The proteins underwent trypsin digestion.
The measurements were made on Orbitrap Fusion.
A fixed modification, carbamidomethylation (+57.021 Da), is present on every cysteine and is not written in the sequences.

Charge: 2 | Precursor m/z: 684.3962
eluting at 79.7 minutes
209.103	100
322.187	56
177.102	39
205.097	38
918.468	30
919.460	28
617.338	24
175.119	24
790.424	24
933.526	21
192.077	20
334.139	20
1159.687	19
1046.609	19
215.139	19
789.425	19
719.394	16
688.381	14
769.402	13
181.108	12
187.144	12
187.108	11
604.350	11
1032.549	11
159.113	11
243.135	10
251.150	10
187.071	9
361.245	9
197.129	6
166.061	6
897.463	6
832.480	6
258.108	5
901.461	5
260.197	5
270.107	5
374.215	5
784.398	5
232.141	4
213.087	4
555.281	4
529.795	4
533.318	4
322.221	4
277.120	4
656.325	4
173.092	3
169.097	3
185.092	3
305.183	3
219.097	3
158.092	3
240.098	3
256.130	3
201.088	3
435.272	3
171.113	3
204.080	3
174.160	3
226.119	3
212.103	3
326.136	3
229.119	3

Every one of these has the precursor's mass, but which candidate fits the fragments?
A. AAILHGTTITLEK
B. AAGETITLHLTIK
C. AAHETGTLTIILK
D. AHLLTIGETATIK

AHLLTIGETATIK, listed as D.

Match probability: 99%
Fragment assignments: 181.108 a2 | 209.103 b2 | 260.197 y2 | 322.187 b3 | 361.245 y3 | 435.272 b4 | 719.394 y7 | 832.480 y8 | 933.526 y9 | 1046.609 y10 | 1159.687 y11